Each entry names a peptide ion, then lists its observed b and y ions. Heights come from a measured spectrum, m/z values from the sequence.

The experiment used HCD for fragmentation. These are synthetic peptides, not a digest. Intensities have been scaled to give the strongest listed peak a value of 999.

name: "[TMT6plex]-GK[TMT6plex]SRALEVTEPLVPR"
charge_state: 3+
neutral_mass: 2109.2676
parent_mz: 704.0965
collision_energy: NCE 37
mzs: [175.1190, 272.1717, 287.1917, 371.2401, 444.2950, 479.8135, 536.3556, 581.3770, 600.8769, 650.4111, 690.4039, 700.9349, 710.4196, 765.4562, 811.4672, 813.9826, 870.5247, 910.5356, 920.0588, 968.5852, 1039.5782, 1223.6995]
intensities: [829, 709, 60, 70, 180, 40, 70, 999, 380, 170, 120, 200, 40, 999, 140, 380, 440, 150, 230, 360, 70, 60]
annotation: ["y1", "y2", "b1", "y3", "b4²⁺", "b5²⁺", "b6²⁺", "y5", "b7²⁺", "b8²⁺", "y12²⁺", "b9²⁺", "y6", "b10²⁺", "y7", "b11²⁺", "b12²⁺", "y8", "b13²⁺", "b14²⁺", "y9", "y11"]

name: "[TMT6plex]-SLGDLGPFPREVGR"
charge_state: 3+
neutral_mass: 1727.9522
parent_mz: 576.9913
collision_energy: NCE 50
mzs: [175.1190, 232.1404, 317.2022, 331.2088, 357.2063, 430.2863, 460.2514, 479.2669, 487.3078, 507.7776, 564.3196, 602.3347, 713.4053, 715.4188, 772.4402, 869.4930]
intensities: [300, 70, 230, 150, 40, 100, 100, 20, 160, 20, 50, 999, 10, 100, 200, 20]
annotation: ["y1", "y2", "b1", "y3", "y6²⁺", "b2", "y4", "y8²⁺", "b3", "y9²⁺", "y10²⁺", "b4", "y6", "b5", "b6", "b7"]

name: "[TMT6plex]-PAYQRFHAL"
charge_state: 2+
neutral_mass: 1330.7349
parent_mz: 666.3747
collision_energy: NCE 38
mzs: [132.1019, 203.1390, 340.1979, 398.2601, 423.2452, 487.2664, 496.7794, 503.2669, 561.3234, 565.3088, 600.8274, 643.3674, 689.3820, 771.4260, 845.4831, 934.4894, 992.5515]
intensities: [40, 70, 460, 110, 569, 140, 150, 70, 400, 999, 480, 180, 220, 140, 70, 140, 50]
annotation: ["y1", "y2", "y3", "b2", "b5²⁺", "y4", "b6²⁺", "y8²⁺", "b3", "b7²⁺", "b8²⁺", "y5", "b4", "y6", "b5", "y7", "b6"]

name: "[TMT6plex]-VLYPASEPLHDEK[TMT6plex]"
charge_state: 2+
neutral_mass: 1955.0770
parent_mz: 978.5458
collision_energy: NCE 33
mzs: [329.2386, 376.2757, 442.3227, 505.3183, 605.3860, 620.3453, 676.3564, 757.4042, 757.8881, 773.4759, 860.5079, 967.5410, 989.5505, 1183.6156, 1351.7056, 1451.7732, 1514.7688, 1627.8529]
intensities: [549, 220, 739, 350, 999, 210, 190, 220, 150, 90, 70, 589, 260, 150, 789, 190, 170, 100]
annotation: ["b1", "y1", "b2", "y2", "b3", "y3", "y10²⁺", "y4", "y11²⁺", "b5", "b6", "y6", "b7", "y8", "y10", "b11", "y11", "y12"]

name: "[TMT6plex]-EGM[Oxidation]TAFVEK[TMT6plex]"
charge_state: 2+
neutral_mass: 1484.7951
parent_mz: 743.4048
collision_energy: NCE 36
mzs: [359.2128, 376.2757, 416.2343, 505.3183, 563.2697, 604.3867, 664.3173, 735.3544, 751.4551, 822.4922, 882.4229, 923.5400, 981.4913, 1110.5339, 1127.5968]
intensities: [619, 799, 200, 579, 120, 370, 100, 100, 470, 999, 140, 360, 130, 100, 90]
annotation: ["b1", "y1", "b2", "y2", "b3", "y3", "b4", "b5", "y4", "y5", "b6", "y6", "b7", "b8", "y8"]

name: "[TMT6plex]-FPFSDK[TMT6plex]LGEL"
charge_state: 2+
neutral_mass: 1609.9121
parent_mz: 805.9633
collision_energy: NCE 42
mzs: [377.2386, 474.2914, 590.8420, 621.3598, 647.3840, 675.8947, 708.3918, 740.4160, 788.5079, 823.4188, 903.5349, 990.5669, 1137.6353, 1234.6881]
intensities: [999, 70, 90, 70, 20, 30, 40, 30, 280, 230, 60, 110, 60, 270]
annotation: ["b1", "b2", "b6²⁺", "b3", "b7²⁺", "b8²⁺", "b4", "b9²⁺", "y5", "b5", "y6", "y7", "y8", "y9"]

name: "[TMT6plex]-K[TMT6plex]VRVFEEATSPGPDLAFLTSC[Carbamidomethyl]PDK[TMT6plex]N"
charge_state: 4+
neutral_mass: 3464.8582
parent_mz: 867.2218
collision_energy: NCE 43
mzs: [133.0608, 351.7028, 473.2904, 490.3187, 587.3417, 587.4281, 605.3456, 609.3922, 658.0350, 673.9135, 702.3984, 709.4320, 759.9559, 803.4719, 862.4290, 880.5090, 949.4611, 986.5488, 1043.0908, 1050.5087, 1078.6094, 1163.5928, 1605.9365]
intensities: [30, 60, 200, 519, 40, 80, 110, 140, 90, 350, 899, 270, 549, 859, 170, 330, 190, 999, 140, 130, 130, 50, 70]
annotation: ["y1", "y4²⁺", "b8³⁺", "y2", "b12³⁺", "b1", "y3", "b6²⁺", "b14³⁺", "b7²⁺", "y4", "b8²⁺", "b9²⁺", "b10²⁺", "y5", "b12²⁺", "y6", "b14²⁺", "b15²⁺", "y7", "b16²⁺", "y8", "b10"]

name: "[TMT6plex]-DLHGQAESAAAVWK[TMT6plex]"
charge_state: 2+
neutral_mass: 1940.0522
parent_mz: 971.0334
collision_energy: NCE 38
mzs: [345.1971, 376.2757, 458.2812, 490.7536, 534.2696, 562.3550, 569.7881, 595.3401, 652.3616, 661.4235, 732.4606, 780.4202, 803.4977, 851.4573, 874.5348, 961.5668, 980.4999, 1067.5319, 1090.6094, 1138.5690, 1161.6465, 1209.6061, 1280.6432, 1346.7266, 1379.7117]
intensities: [999, 869, 699, 120, 70, 849, 70, 569, 320, 280, 280, 370, 190, 160, 180, 240, 230, 100, 150, 140, 120, 270, 260, 150, 170]
annotation: ["b1", "y1", "b2", "b7²⁺", "b8²⁺", "y2", "b9²⁺", "b3", "b4", "y3", "y4", "b5", "y5", "b6", "y6", "y7", "b7", "b8", "y8", "b9", "y9", "b10", "b11", "y11", "b12"]